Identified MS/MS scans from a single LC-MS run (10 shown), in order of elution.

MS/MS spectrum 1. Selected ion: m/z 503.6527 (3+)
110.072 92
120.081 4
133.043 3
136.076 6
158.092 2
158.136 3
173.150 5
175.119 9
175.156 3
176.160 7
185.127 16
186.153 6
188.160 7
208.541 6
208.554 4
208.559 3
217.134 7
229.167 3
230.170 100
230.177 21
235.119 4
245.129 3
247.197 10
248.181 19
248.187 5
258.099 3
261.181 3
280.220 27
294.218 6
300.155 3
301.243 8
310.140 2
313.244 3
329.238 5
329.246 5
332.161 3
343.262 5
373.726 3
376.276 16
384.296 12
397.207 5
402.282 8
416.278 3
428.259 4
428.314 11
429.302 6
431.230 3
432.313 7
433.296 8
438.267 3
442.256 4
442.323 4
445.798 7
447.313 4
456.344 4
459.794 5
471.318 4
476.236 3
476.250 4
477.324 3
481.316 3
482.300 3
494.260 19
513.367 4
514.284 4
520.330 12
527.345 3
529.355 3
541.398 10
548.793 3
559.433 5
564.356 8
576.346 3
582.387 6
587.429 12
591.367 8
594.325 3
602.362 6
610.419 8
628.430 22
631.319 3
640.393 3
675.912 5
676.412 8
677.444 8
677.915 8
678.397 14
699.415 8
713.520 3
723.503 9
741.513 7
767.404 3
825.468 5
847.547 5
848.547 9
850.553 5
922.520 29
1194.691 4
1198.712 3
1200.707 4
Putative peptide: (tmt)-K(tmt)PFSASGK(tmt) (confident, 99%)
PTMs: a TMT 6/10/11-plex tag on the N-terminus, a TMT 6/10/11-plex tag on K1 and a TMT 6/10/11-plex tag on K8 | Formula: C61[13C]12H120N13[15N]3O17 | Theoretical neutral mass: 1507.9331 Da | Mass error: +2.1 ppm | Protein: Bromodomain-containing protein 3 (BRD3, Q15059) | Residues: 643-650 | Protein's organism: Homo sapiens
Marked peaks: [(120.081, "immonium F"), (230.170, "intact tag"), (294.218, "b1++"), (376.276, "y1"), (416.278, "b3++"), (433.296, "y2"), (459.794, "b4++"), (520.330, "y3"), (559.433, "a1"), (587.429, "b1"), (591.367, "y4"), (678.397, "y5"), (825.468, "y6"), (922.520, "y7")]

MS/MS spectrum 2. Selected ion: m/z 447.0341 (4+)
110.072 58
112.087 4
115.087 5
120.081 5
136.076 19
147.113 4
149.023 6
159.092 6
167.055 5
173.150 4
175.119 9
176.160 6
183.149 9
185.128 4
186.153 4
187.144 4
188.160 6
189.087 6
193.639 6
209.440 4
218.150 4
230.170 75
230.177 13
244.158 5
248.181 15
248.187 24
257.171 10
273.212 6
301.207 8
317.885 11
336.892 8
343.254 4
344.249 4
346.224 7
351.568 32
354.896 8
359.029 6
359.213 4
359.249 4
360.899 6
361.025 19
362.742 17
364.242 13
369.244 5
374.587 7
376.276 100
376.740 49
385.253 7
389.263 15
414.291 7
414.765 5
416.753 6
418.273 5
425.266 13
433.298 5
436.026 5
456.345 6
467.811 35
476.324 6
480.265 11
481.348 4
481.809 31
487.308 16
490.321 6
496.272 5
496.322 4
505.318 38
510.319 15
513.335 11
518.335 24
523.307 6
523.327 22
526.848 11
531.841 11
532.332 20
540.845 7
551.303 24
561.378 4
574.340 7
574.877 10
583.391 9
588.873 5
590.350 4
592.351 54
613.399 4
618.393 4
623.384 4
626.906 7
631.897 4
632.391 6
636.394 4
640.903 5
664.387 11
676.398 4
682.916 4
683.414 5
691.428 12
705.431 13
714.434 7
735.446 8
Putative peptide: (tmt)-RLNRPLTLSEK(tmt) (confident, 99%)
PTMs: a TMT 6/10/11-plex tag on the N-terminus and a TMT 6/10/11-plex tag on K11 | Formula: C73[13C]8H143N21[15N]2O21 | Theoretical neutral mass: 1784.1038 Da | Mass error: +2.0 ppm | Protein: Aconitate hydratase, mitochondrial (ACO2, Q99798) | Residues: 58-68 | Protein's organism: Homo sapiens
Marked peaks: [(112.087, "immonium R-NH3"), (193.639, "b1++"), (230.170, "intact tag"), (244.158, "y2-H2O++"), (257.171, "b4+++"), (359.249, "y1-NH3"), (360.899, "b7+++"), (376.276, "y1"), (376.740, "b4-NH3++"), (385.253, "b4++"), (425.266, "b5-NH3++"), (481.348, "b2-H2O"), (481.809, "b6-NH3++"), (487.308, "y2-H2O"), (490.321, "b6++"), (505.318, "y2"), (531.841, "b7-H2O++"), (532.332, "b7-NH3++"), (540.845, "b7++"), (574.340, "y3-H2O"), (588.873, "b8-NH3++"), (592.351, "y3"), (613.399, "b3"), (631.897, "b9-H2O++"), (632.391, "b9-NH3++"), (640.903, "b9++"), (691.428, "y10-H2O++"), (705.431, "y4")]

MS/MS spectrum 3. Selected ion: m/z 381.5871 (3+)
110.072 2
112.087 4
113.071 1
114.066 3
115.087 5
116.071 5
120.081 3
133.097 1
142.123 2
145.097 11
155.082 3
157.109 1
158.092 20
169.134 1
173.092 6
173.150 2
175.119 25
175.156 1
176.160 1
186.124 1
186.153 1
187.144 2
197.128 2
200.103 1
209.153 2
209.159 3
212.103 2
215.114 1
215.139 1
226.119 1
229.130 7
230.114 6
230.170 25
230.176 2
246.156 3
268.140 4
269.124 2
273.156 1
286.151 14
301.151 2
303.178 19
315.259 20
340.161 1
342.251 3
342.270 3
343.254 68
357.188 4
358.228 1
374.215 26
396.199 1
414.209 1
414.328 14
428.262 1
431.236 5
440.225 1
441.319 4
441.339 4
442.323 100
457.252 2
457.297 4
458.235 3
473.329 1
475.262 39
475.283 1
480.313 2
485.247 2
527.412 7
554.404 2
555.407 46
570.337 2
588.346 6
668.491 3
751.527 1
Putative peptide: (tmt)-LVIITAGAR (confident, 99%)
PTMs: a TMT 6/10/11-plex tag on the N-terminus | Formula: C49[13C]4H96N13[15N]O13 | Theoretical neutral mass: 1141.7386 Da | Mass error: +0.8 ppm
Marked peaks: [(112.087, "immonium R-NH3"), (145.097, "int TA-CO"), (155.082, "int TA-H2O"), (157.109, "y1-H2O"), (158.092, "y1-NH3"), (173.092, "int TA"), (175.119, "y1"), (187.144, "int IT-CO"), (197.128, "int IT-H2O"), (200.103, "int AGA"), (212.103, "int TAG-H2O"), (215.139, "int IT"), (229.130, "y2-NH3"), (230.114, "int TAG"), (230.170, "intact tag"), (246.156, "y2"), (286.151, "y3-NH3"), (301.151, "int TAGA"), (303.178, "y3"), (315.259, "a1"), (343.254, "b1"), (357.188, "y4-NH3"), (374.215, "y4"), (414.328, "a2"), (442.323, "b2"), (457.252, "y5-H2O"), (458.235, "y5-NH3"), (475.262, "y5"), (527.412, "a3"), (555.407, "b3"), (570.337, "y6-H2O"), (588.346, "y6"), (668.491, "b4"), (751.527, "b5-H2O")]

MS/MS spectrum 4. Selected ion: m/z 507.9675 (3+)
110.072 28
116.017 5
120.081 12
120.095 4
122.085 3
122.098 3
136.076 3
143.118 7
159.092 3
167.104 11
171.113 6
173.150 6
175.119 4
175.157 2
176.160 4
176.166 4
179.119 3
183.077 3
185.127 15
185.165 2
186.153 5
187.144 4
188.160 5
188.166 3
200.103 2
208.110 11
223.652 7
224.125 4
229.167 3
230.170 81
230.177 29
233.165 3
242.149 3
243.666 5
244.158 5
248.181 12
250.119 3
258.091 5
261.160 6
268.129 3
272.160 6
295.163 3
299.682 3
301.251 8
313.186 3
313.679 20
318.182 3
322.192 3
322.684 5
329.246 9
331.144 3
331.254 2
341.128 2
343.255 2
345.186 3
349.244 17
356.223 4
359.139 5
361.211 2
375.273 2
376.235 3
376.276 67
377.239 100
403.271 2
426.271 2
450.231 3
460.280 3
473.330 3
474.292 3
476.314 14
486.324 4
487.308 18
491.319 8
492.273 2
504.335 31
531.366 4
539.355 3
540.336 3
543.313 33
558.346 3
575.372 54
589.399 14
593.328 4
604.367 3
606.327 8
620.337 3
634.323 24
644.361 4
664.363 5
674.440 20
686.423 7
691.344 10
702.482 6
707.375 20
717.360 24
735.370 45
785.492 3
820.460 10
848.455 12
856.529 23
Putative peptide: (tmt)-FPC(cam)TLVAQK(tmt) (confident, 99%)
PTMs: a TMT 6/10/11-plex tag on the N-terminus, carbamidomethylation on C3 and a TMT 6/10/11-plex tag on K9 | Formula: C64[13C]8H118N14[15N]2O17S | Theoretical neutral mass: 1520.8791 Da | Mass error: +1.1 ppm | Protein: Inosine triphosphate pyrophosphatase (ITPA, Q9BY32) | Residues: 31-39 | Protein's organism: Homo sapiens
Marked peaks: [(120.081, "immonium F"), (143.118, "int VA-CO"), (171.113, "int VA"), (200.103, "int AQ"), (230.170, "intact tag"), (244.158, "y2-NH3++"), (258.091, "int PC(cam)"), (341.128, "int PC(cam)T-H2O"), (349.244, "a1"), (359.139, "int PC(cam)T"), (376.276, "y1"), (377.239, "b1"), (474.292, "b2"), (486.324, "y2-H2O"), (487.308, "y2-NH3"), (504.335, "y2"), (558.346, "y3-NH3"), (575.372, "y3"), (606.327, "a3"), (634.323, "b3"), (674.440, "y4"), (707.375, "a4"), (717.360, "b4-H2O"), (735.370, "b4"), (820.460, "a5"), (848.455, "b5")]

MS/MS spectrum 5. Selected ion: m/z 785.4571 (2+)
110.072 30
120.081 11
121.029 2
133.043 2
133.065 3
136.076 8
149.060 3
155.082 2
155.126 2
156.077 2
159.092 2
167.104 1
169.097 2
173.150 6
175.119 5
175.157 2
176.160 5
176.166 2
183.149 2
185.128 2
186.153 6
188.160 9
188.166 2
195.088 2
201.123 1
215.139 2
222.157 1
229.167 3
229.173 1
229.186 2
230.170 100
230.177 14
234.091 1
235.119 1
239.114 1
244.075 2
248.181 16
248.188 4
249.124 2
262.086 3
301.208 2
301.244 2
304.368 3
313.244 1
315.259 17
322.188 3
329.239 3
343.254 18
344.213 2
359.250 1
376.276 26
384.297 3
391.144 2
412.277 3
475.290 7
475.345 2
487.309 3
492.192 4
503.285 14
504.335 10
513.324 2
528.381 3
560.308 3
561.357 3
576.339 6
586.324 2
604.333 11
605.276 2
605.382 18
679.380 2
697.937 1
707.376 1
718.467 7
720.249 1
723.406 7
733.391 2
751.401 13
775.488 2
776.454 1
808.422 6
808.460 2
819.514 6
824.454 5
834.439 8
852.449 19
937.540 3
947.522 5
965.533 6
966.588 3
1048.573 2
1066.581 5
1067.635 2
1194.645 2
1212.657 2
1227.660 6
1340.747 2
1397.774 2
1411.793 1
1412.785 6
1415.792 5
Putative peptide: (tmt)-LC(cam)TFTITQK(tmt) (confident, 99%)
PTMs: a TMT 6/10/11-plex tag on the N-terminus, carbamidomethylation on C2 and a TMT 6/10/11-plex tag on K9 | Formula: C65[13C]8H122N14[15N]2O19S | Theoretical neutral mass: 1568.9002 Da | Mass error: -0.3 ppm | Protein: E3 ubiquitin-protein ligase UBR4 (UBR4, Q5T4S7) | Residues: 1661-1669 | Protein's organism: Homo sapiens
Marked peaks: [(120.081, "immonium F"), (133.043, "immonium C(cam)"), (230.170, "intact tag"), (315.259, "a1"), (343.254, "b1"), (359.250, "y1-NH3"), (376.276, "y1"), (475.290, "a2"), (487.309, "y2-NH3"), (503.285, "b2"), (504.335, "y2"), (576.339, "a3"), (586.324, "b3-H2O"), (604.333, "b3"), (605.382, "y3"), (718.467, "y4"), (723.406, "a4"), (733.391, "b4-H2O"), (751.401, "b4"), (776.454, "parent-H2O++"), (819.514, "y5"), (824.454, "a5"), (834.439, "b5-H2O"), (852.449, "b5"), (937.540, "a6"), (947.522, "b6-H2O"), (965.533, "b6"), (966.588, "y6"), (1048.573, "b7-H2O"), (1066.581, "b7"), (1067.635, "y7"), (1194.645, "b8"), (1227.660, "y8")]

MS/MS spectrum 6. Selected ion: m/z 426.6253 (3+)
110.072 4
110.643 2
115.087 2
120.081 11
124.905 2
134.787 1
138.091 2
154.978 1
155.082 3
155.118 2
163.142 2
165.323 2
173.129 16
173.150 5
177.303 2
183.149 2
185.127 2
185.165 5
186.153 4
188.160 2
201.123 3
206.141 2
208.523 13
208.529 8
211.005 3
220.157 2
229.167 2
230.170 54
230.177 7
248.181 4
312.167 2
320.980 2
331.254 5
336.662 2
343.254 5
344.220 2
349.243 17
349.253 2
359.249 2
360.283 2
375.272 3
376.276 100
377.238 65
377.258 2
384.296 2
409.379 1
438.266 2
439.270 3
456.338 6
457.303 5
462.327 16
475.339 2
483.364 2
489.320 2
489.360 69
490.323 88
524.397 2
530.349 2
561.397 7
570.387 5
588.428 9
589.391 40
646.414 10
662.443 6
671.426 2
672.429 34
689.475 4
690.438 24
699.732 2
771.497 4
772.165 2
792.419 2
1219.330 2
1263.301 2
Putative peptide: (tmt)-FLVTVIK(tmt) (confident, 99%)
PTMs: a TMT 6/10/11-plex tag on the N-terminus and a TMT 6/10/11-plex tag on K7 | Formula: C57[13C]8H110N10[15N]2O13 | Theoretical neutral mass: 1276.8524 Da | Mass error: +1.3 ppm | Protein: Exportin-1 (XPO1, O14980) | Residues: 516-522 | Protein's organism: Homo sapiens
Marked peaks: [(120.081, "immonium F"), (173.129, "int VT-CO"), (201.123, "int VT"), (230.170, "intact tag"), (349.243, "a1"), (359.249, "y1-NH3"), (376.276, "y1"), (377.238, "b1"), (462.327, "a2"), (489.360, "y2"), (490.323, "b2"), (561.397, "a3"), (588.428, "y3"), (589.391, "b3"), (662.443, "a4"), (672.429, "b4-H2O"), (689.475, "y4"), (690.438, "b4"), (771.497, "b5-H2O")]

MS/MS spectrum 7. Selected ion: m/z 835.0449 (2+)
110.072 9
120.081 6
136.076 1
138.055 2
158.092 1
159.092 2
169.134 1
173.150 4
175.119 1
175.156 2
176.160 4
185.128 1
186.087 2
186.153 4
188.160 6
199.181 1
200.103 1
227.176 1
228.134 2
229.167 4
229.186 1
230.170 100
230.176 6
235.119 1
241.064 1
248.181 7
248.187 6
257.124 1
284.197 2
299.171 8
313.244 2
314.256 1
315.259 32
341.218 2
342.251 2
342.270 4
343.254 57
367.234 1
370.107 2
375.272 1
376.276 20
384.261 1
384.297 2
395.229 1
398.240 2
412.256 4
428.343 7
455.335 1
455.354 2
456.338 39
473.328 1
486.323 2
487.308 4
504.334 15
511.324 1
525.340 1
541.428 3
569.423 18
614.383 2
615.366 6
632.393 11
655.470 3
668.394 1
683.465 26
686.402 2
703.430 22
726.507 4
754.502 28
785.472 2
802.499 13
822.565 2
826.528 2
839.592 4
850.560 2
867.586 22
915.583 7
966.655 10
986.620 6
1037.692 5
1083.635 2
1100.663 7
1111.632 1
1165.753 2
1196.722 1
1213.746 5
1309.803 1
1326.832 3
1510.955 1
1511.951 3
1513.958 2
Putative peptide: (tmt)-IILNALVAQQK(tmt) (confident, 99%)
PTMs: a TMT 6/10/11-plex tag on the N-terminus and a TMT 6/10/11-plex tag on K11 | Formula: C71[13C]8H139N17[15N]2O19 | Theoretical neutral mass: 1668.0704 Da | Mass error: +2.9 ppm | Protein: Acyl-CoA:lysophosphatidylglycerol acyltransferase 1 (LPGAT1, Q92604) | Residues: 220-230 | Protein's organism: Homo sapiens
Marked peaks: [(158.092, "int NA-CO"), (185.128, "int AL"), (186.087, "int NA"), (199.181, "int IL-CO"), (200.103, "int AQ"), (227.176, "int IL"), (228.134, "int LN"), (230.170, "intact tag"), (257.124, "int QQ"), (284.197, "int ALV"), (299.171, "int LNA"), (315.259, "a1"), (341.218, "int ILN"), (343.254, "b1"), (376.276, "y1"), (398.240, "int NALV"), (412.256, "int ILNA"), (428.343, "a2"), (456.338, "b2"), (486.323, "y2-H2O"), (487.308, "y2-NH3"), (504.334, "y2"), (541.428, "a3"), (569.423, "b3"), (614.383, "y3-H2O"), (615.366, "y3-NH3"), (632.393, "y3"), (655.470, "a4"), (683.465, "b4"), (686.402, "y4-NH3"), (703.430, "y4"), (726.507, "a5"), (754.502, "b5"), (785.472, "y5-NH3"), (802.499, "y5"), (826.528, "parent-NH3++"), (839.592, "a6"), (850.560, "b6-NH3"), (867.586, "b6"), (915.583, "y6"), (966.655, "b7"), (986.620, "y7"), (1037.692, "b8"), (1083.635, "y8-NH3"), (1100.663, "y8"), (1165.753, "b9"), (1196.722, "y9-NH3"), (1213.746, "y9"), (1309.803, "y10-NH3"), (1326.832, "y10")]

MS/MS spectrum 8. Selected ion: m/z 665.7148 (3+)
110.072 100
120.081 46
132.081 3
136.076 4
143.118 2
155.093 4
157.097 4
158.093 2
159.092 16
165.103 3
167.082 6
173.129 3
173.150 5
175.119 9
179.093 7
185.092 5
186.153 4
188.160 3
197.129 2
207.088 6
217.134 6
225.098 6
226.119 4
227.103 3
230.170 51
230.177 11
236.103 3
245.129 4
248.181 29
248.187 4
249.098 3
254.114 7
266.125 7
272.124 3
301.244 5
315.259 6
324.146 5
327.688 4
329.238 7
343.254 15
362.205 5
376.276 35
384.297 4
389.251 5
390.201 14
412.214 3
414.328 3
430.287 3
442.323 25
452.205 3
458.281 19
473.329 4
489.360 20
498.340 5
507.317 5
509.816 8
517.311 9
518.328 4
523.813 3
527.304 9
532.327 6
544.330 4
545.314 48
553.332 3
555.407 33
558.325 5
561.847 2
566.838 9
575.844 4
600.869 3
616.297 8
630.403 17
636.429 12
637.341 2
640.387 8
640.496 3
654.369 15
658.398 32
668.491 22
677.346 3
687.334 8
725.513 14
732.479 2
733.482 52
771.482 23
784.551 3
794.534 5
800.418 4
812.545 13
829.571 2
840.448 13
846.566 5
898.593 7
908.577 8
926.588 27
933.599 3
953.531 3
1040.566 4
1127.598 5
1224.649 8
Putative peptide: (tmt)-VESILPSSLWHQLTR (confident, 99%)
PTMs: a TMT 6/10/11-plex tag on the N-terminus | Formula: C88[13C]4H148N23[15N]O25 | Theoretical neutral mass: 1994.1152 Da | Mass error: +3.7 ppm
Marked peaks: [(110.072, "immonium H"), (158.093, "y1-NH3"), (159.092, "immonium W"), (175.119, "y1"), (230.170, "intact tag"), (254.114, "int PSS-H2O"), (272.124, "int PSS"), (301.244, "a1"), (327.688, "y5++"), (329.238, "b1"), (389.251, "y3"), (412.214, "y6-NH3++"), (430.287, "a2"), (452.205, "int WHQ"), (458.281, "b2"), (517.311, "y4"), (527.304, "b3-H2O"), (545.314, "b3"), (630.403, "a4"), (637.341, "y5-NH3"), (640.387, "b4-H2O"), (654.369, "y5"), (658.398, "b4"), (771.482, "b5"), (840.448, "y6"), (953.531, "y7"), (1040.566, "y8"), (1127.598, "y9"), (1224.649, "y10")]
Likely also present: (tmt)-LVLIGSNHSLPFLK(tmt), charge 3, m/z 666.09; its peaks: y1 376.276, b2 442.323, y2 489.360, b3 555.407, y3 636.429, b4 668.491, b5 725.513, y4 733.482, b6 812.545, y5 846.566, b7 926.588, y6 933.599

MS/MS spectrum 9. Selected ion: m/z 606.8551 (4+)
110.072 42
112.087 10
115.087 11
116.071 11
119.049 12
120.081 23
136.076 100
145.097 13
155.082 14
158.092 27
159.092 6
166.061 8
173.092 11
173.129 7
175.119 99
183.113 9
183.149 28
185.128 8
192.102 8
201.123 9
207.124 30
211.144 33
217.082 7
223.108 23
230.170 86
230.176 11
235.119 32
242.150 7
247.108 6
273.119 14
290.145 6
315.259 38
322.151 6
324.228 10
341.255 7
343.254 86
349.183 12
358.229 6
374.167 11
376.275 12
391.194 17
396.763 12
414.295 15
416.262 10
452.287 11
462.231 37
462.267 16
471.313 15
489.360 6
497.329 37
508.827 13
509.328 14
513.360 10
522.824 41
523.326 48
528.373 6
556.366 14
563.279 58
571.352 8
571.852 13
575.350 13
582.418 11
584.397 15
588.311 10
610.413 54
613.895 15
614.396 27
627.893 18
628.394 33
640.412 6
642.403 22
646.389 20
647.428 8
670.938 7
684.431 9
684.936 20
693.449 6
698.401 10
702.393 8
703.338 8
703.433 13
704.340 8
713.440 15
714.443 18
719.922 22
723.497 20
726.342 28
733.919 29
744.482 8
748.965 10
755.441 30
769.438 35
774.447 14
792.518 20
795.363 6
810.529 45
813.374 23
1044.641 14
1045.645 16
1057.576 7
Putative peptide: (tmt)-AGLLPSGPRPGYAAIQALLSSR (confident, 99%)
PTMs: a TMT 6/10/11-plex tag on the N-terminus | Formula: C106[13C]4H183N30[15N]O30 | Theoretical neutral mass: 2423.3852 Da | Mass error: +2.5 ppm | Protein: NADPH:adrenodoxin oxidoreductase, mitochondrial (FDXR, P22570) | Residues: 427-448 | Protein's organism: Homo sapiens
Marked peaks: [(112.087, "immonium R-NH3"), (136.076, "immonium Y"), (158.092, "y1-NH3"), (175.119, "y1"), (230.170, "intact tag"), (324.228, "int LLP"), (349.183, "y3"), (358.229, "b2"), (462.267, "y4"), (471.313, "b3"), (575.350, "y5"), (584.397, "b4"), (646.389, "y6"), (698.401, "b12++"), (733.919, "b13++"), (769.438, "b14++"), (774.447, "y7")]

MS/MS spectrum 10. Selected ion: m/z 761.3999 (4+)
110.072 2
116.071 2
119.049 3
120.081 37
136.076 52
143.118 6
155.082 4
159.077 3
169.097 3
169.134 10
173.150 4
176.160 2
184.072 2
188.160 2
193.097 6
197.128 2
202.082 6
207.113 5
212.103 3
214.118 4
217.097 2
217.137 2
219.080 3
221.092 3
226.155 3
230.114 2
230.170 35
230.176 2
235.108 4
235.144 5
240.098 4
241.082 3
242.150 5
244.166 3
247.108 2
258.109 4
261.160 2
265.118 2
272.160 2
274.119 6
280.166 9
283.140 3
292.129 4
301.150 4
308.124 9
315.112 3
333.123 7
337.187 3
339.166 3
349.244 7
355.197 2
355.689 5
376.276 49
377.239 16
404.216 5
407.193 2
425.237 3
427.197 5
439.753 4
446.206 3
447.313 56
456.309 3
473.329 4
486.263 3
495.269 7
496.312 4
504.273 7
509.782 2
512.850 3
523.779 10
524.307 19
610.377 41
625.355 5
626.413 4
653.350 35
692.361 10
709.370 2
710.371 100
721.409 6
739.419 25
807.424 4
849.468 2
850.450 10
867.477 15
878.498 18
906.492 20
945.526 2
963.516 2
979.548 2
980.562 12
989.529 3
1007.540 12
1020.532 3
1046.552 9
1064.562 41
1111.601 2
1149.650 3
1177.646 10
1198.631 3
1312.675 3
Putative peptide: (tmt)-FFEGPVTGIFSGYVNSMLQEYAK(tmt) (confident, 99%)
PTMs: a TMT 6/10/11-plex tag on the N-terminus and a TMT 6/10/11-plex tag on K23 | Formula: C137[13C]8H214N28[15N]2O39S | Theoretical neutral mass: 3041.5614 Da | Mass error: +3.0 ppm | Protein: Exportin-2 (CSE1L, P55060) | Residues: 396-418 | Protein's organism: Homo sapiens
Marked peaks: [(120.081, "immonium F"), (136.076, "immonium Y"), (155.082, "int GP"), (159.077, "int TG"), (169.134, "int PV-CO"), (184.072, "int NS-H2O"), (193.097, "int GY-CO"), (197.128, "int PV"), (202.082, "int NS"), (207.113, "int FS-CO"), (214.118, "int VN"), (217.097, "int FS-H2O"), (219.080, "int SM"), (221.092, "int GY"), (230.114, "int QE-CO"), (230.170, "intact tag"), (235.108, "int FS"), (240.098, "int QE-H2O"), (242.150, "int LQ"), (258.109, "int QE"), (261.160, "int IF"), (272.160, "int TGI"), (274.119, "int FSG-H2O"), (283.140, "int VNS-H2O"), (292.129, "int FSG"), (301.150, "int VNS"), (308.124, "int SGY"), (315.112, "int NSM-H2O"), (333.123, "int NSM"), (349.244, "a1"), (355.197, "int GPVT"), (376.276, "y1"), (377.239, "b1"), (407.193, "int SGYV"), (425.237, "y5-H2O++"), (446.206, "int NSML"), (447.313, "y2"), (496.312, "a2"), (524.307, "b2"), (610.377, "y3"), (625.355, "a3"), (653.350, "b3"), (692.361, "b4-H2O"), (710.371, "b4"), (721.409, "y4-H2O"), (739.419, "y4"), (807.424, "b5"), (849.468, "y5-H2O"), (850.450, "y5-NH3"), (867.477, "y5"), (878.498, "a6"), (906.492, "b6"), (979.548, "a7"), (980.562, "y6"), (989.529, "b7-H2O"), (1007.540, "b7"), (1046.552, "b8-H2O"), (1064.562, "b8"), (1111.601, "y7"), (1149.650, "a9"), (1177.646, "b9"), (1198.631, "y8"), (1312.675, "y9")]

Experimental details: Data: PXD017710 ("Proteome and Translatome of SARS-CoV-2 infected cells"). Organism of origin: Homo sapiens. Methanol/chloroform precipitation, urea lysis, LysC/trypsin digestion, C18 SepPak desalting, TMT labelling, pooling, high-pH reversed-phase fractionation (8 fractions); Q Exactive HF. Proteolysis was carried out with trypsin. These are HCD spectra acquired on Q Exactive HF.